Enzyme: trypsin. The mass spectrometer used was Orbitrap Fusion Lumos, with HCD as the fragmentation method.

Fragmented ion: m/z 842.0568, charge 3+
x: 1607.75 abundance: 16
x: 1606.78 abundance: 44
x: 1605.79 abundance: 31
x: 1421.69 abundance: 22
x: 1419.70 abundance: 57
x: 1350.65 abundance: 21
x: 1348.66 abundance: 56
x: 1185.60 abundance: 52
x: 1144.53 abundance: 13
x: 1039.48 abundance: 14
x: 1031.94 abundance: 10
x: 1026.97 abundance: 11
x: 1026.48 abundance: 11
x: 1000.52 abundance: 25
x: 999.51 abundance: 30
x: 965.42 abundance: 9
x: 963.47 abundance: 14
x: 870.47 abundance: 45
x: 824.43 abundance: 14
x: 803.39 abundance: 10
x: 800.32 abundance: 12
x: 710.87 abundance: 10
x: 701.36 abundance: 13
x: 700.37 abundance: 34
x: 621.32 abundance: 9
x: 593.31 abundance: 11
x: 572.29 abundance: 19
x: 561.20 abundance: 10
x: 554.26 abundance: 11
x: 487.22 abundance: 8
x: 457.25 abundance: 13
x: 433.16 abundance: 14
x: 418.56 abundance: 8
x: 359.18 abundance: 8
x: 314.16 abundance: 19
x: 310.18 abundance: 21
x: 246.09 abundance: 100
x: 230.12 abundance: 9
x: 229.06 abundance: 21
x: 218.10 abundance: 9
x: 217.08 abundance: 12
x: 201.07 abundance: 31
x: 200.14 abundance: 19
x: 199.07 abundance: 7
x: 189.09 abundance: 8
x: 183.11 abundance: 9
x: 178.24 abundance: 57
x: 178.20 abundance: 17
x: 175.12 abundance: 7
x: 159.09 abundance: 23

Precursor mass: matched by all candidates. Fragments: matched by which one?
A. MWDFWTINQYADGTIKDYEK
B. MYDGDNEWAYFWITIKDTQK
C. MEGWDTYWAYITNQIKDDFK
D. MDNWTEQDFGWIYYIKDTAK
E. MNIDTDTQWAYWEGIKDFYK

E. Ion types: b and y; matched: 1 for A, 1 for B, 0 for C, 0 for D and 12 for E.

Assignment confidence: confident
Annotation:
159.09,immonium W
218.10,a2
229.06,b2-NH3
246.09,b2
310.18,y2
359.18,b3
433.16,internal DTDT
457.25,y3
554.26,y4-H2O
593.31,y9^2
700.37,y5
803.39,y12^2
870.47,y7
1185.60,y9
1348.66,y10
1419.70,y11
1605.79,y12